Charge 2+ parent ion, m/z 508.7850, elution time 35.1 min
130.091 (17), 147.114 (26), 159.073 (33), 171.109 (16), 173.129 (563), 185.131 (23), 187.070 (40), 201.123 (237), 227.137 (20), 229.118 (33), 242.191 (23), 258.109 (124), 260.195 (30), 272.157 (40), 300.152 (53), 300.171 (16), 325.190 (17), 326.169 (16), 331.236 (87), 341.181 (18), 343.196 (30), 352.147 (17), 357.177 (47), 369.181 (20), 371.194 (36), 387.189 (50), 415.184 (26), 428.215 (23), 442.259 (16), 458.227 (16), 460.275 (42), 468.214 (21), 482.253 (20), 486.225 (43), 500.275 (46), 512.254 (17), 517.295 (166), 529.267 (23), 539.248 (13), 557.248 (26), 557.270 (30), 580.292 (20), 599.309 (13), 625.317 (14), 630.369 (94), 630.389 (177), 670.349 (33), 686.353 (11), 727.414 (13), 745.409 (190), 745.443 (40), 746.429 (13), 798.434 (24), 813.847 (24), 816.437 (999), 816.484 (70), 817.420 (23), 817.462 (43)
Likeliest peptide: SLADIGEALK
Probability correct: 99%
Chemical formula: C44H77N11O16
Calculated mass: 1015.5550 Da
Error: +0.5 ppm
Share of listed intensity explained: 77%
Protein: Succinate--CoA ligase [ADP-forming] subunit alpha (sucD, P0AGF1)
Location: 276-285
Organism: Escherichia coli
Measured neutral mass: 1015.555 Da
Fragment annotation: 147.114 [y1 +K], 260.195 [y2 +L], 331.236 [y3 +A], 460.275 [y4 +E], 517.295 [y5 +G], 630.389 [y6 +I], 745.409 [y7 +D], 816.437 [y8 +A], 201.123 [b2 +SL], 272.157 [b3 +A], 387.189 [b4 +D], 500.275 [b5 +I], 442.259 [y4-H2O], 798.434 [y8-H2O], 369.181 [b4-H2O], 482.253 [b5-H2O], 173.129 [a2], 187.070 [AD internal], 229.118 [DI internal], 258.109 [GEA internal], 357.177 [ADIG internal], 371.194 [IGEA internal], 415.184 [DIGE internal]

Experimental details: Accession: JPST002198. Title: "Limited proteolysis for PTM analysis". Protein cleavage by trypsin. Measured on TripleTOF 5600.